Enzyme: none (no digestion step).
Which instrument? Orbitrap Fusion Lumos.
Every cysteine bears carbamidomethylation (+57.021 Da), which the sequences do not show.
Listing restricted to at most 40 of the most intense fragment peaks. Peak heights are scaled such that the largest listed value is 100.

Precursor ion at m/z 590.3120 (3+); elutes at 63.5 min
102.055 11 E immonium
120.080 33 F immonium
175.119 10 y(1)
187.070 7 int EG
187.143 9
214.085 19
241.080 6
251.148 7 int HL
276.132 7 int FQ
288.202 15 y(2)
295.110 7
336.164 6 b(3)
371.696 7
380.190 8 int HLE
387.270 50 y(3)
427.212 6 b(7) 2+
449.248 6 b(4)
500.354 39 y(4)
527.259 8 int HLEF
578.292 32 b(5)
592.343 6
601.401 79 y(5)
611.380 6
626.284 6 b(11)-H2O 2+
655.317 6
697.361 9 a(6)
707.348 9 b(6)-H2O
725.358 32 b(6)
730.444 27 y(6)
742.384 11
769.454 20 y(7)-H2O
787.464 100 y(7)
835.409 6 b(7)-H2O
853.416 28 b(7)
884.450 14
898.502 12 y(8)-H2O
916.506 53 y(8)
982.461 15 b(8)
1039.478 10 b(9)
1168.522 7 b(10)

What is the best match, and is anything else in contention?
  TPHLEFQEGETIVLR	0.99

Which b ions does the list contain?
b3, b4, b5, b6, b7, b8, b9 and b10.

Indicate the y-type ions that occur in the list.
y1, y2, y3, y4, y5, y6, y7 and y8.